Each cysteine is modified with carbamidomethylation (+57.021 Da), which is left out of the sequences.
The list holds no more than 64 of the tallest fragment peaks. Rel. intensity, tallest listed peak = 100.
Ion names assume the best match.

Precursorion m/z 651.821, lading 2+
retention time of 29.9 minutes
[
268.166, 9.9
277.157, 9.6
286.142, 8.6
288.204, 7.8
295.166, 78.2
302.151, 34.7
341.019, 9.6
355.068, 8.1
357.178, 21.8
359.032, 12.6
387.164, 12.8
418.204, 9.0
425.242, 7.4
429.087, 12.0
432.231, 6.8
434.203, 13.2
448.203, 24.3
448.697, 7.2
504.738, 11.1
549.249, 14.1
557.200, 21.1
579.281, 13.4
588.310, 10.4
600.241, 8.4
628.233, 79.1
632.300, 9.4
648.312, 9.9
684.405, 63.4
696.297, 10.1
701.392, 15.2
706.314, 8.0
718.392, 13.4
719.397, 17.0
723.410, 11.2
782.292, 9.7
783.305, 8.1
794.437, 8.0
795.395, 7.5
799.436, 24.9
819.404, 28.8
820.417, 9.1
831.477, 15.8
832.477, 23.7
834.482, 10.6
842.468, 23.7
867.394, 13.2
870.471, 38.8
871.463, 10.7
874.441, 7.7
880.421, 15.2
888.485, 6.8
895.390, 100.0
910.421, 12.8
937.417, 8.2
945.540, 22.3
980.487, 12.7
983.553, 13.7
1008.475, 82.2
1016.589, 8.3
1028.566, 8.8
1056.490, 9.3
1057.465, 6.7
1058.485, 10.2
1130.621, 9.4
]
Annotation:
y2 +YL	295.166
b5	557.200
b6 +A	628.233
b8 +PG	782.292
b9 +I	895.390
b9(2+)	448.203
b10 +I	1008.475
b10(2+)	504.738
y2-H2O	277.157
a6	600.241
a9	867.394
internal PGI	268.166
Proposed sequence: GMCHAAPGIIYL
P(correct): 55%
Measured neutral mass: 1301.627 Da

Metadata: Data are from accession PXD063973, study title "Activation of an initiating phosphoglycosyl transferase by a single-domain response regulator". Sample source (organism): Myxococcus xanthus DK 1622. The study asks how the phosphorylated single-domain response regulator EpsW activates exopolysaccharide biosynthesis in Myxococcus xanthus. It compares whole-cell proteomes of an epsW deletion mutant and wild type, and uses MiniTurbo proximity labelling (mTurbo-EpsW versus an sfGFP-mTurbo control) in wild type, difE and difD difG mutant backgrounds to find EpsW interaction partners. The sample: strain: DK1622 background; material: cells. The proteins underwent trypsin digestion. These are HCD spectra acquired on Orbitrap Exploris 480.